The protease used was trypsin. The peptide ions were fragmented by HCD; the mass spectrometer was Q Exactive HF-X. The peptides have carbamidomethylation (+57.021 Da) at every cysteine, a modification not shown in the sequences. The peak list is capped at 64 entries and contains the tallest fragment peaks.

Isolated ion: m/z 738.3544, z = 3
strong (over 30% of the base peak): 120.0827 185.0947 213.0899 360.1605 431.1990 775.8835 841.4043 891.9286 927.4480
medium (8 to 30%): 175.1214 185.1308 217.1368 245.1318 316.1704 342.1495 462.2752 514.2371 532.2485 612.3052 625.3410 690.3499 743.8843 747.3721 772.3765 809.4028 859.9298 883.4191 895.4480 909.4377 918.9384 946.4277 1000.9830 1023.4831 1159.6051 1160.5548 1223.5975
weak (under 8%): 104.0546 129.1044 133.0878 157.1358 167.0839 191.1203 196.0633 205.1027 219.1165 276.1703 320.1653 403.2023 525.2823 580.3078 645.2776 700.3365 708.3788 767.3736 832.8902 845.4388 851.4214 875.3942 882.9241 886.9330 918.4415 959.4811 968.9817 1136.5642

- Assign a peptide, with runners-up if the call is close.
  1. DPFATMGNGVSLNHM[+15.9949]YSVTR: 0.99

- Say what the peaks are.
  imm(F) 120.0827
b3 360.1605
y16++ 891.9286
b2 213.0899
y14++ 775.8835
a2 185.0947
b4 431.1990
y15++ 841.4043
y17++ 927.4480
y16-CH4SO++ 859.9298
y14-CH4SO++ 743.8843
y10 1223.5975
b5 532.2485
b3-H2O 342.1495
y17-CH4SO++ 895.4480
y15-CH4SO++ 809.4028
y12++ 690.3499
y10++ 612.3052
b5-H2O 514.2371
int PF 245.1318
y17-NH3++ 918.9384
y10-CH4SO 1159.6051
y18++ 1000.9830
int PF-CO 217.1368
y5 625.3410
y8 1023.4831
y16-NH3++ 883.4191
y13++ 747.3721
int PFA 316.1704
y1 175.1214
y7 909.4377
y6 772.3765
y4 462.2752
y14-NH3++ 767.3736
y2 276.1703
int FA 219.1165
y6-CH4SO 708.3788
y17-H2O++ 918.4415
y8-CH4SO 959.4811
y7-CH4SO 845.4388
y18-CH4SO++ 968.9817
imm(M) 104.0546
y10-CH4SO++ 580.3078
y15-NH3++ 832.8902
a4 403.2023
b6-H2O 645.2776
int FAT 320.1653
int FA-CO 191.1203
y9 1136.5642
y16-H2O++ 882.9241